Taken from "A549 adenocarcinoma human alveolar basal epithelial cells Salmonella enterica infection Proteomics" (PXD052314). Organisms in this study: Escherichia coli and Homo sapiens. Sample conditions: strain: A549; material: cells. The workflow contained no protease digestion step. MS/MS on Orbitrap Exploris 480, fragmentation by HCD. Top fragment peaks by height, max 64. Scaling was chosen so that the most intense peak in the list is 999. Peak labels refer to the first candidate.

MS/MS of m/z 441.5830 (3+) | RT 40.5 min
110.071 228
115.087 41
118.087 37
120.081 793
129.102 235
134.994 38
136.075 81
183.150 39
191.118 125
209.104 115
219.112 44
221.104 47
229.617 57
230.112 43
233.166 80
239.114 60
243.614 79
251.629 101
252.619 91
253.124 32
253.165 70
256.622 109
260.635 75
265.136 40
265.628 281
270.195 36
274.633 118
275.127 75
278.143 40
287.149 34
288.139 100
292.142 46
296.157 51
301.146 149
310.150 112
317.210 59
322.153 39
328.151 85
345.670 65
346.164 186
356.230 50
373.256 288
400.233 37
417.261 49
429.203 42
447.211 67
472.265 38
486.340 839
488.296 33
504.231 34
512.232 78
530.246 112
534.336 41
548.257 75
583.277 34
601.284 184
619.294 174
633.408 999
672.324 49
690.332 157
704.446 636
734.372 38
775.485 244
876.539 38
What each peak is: 118.087: y1, 373.256: y3, 486.340: y4, 633.408: y5, 317.210: y5²⁺, 704.446: y6, 775.485: y7, 876.539: y8, 209.104: b2, 346.164: b3, 447.211: b4, 548.257: b5, 274.633: b5²⁺, 619.294: b6, 310.150: b6²⁺, 690.332: b7, 345.670: b7²⁺, 356.230: y3-NH3, 328.151: b3-H2O, 429.203: b4-H2O, 530.246: b5-H2O, 265.628: b5-H2O²⁺, 601.284: b6-H2O, 301.146: b6-H2O²⁺, 672.324: b7-H2O, 191.118: int AF-CO, 219.112: int AF, 221.104: int HT-H2O, 239.114: int HT, 270.195: int IR, 275.127: int HH, 417.261: int FIR, 488.296: int AFIR, 110.071: immonium H, 120.081: immonium F
Possible sequences:
* AHHTTAAFIRVV (confidence 0.99)
Chemical formula: C60H95N19O15
Precursor error: +1.3 ppm
Explained intensity: 79%
Bond coverage: 9 of 11
Source protein: 26S proteasome regulatory subunit 6B (PSMC4, P43686)
Protein's organism: Homo sapiens
Residues whose order the peaks leave open: A1-H2, R10-V11